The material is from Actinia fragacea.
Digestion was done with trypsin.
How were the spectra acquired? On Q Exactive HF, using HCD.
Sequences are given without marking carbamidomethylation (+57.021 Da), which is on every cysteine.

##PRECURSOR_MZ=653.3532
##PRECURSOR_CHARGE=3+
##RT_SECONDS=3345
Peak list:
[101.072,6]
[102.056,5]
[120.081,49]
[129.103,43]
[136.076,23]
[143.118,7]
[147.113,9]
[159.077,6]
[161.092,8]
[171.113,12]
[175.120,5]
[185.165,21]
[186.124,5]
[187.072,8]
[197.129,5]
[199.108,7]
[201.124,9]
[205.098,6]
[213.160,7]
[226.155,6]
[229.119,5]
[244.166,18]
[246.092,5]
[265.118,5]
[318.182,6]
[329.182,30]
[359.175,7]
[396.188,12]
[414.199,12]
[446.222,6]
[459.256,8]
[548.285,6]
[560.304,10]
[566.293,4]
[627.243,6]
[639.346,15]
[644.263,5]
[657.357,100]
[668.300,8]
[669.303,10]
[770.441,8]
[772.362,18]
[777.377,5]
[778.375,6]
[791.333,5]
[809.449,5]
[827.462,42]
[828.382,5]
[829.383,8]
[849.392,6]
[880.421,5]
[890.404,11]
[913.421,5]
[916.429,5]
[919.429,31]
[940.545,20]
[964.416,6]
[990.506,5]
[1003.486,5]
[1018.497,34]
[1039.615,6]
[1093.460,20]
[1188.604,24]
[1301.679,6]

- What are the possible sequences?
  * KPGPDNYFVLGLPTGGTPK, 99%

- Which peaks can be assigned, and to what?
  147.113,y1
244.166,y2
459.256,y5
560.304,y6
657.357,y7
329.182,y7++
770.441,y8
827.462,y9
940.545,y10
1039.615,y11
226.155,b2
772.362,b7
919.429,b8
1018.497,b9
566.293,b10++
1188.604,b11
1301.679,b12
129.103,y1-H2O
639.346,y7-H2O
809.449,y9-H2O
990.506,a9
143.118,int(LG-CO)
159.077,int(TG)
171.113,int(LG)
185.165,int(VL-CO)
199.108,int(PT)
213.160,int(VL)
414.199,int(PTGGT)
644.263,int(PGPDNY)
120.081,imm(F)
136.076,imm(Y)